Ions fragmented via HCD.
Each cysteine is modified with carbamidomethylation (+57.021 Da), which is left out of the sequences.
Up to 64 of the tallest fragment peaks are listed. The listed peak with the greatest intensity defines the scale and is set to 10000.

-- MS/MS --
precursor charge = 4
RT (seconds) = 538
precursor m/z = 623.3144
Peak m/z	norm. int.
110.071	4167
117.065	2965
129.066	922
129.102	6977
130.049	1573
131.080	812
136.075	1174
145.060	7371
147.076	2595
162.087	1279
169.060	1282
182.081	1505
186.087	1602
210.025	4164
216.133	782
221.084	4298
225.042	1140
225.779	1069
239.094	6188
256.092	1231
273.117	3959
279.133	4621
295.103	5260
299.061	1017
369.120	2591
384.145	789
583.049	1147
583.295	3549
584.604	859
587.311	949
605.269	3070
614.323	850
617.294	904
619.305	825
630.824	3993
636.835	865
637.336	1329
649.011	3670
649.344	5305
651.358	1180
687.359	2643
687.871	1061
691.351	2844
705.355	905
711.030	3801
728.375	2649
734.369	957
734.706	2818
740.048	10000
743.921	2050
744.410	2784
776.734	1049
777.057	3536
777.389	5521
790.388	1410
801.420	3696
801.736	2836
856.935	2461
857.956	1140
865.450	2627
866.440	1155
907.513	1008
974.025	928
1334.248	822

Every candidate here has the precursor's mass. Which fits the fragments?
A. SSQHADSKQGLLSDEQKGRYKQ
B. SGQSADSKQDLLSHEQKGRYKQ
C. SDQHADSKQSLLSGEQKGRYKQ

Candidate B, SGQSADSKQDLLSHEQKGRYKQ. Totals of matched b and y ions: 4 for A, 15 for B and 4 for C.

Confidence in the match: 99%
Fragment ions:
  110.071 Imm-H
  117.065 a2
  129.066 y1-H2O
  130.049 y1-NH3
  136.075 Imm-Y
  145.060 b2
  147.076 y1
  186.087 int(GQ)
  216.133 int(SK)
  256.092 b3-NH3
  273.117 b3
  587.311 y9++
  630.824 y10++
  649.011 y16+++
  649.344 y16+++ iso1
  651.358 y5
  687.359 y11++
  711.030 y18+++
  740.048 y19+++
  743.921 y12++
  801.420 y13++
  801.736 y21+++
  856.935 y14-NH3++
  865.450 y14++
  907.513 y7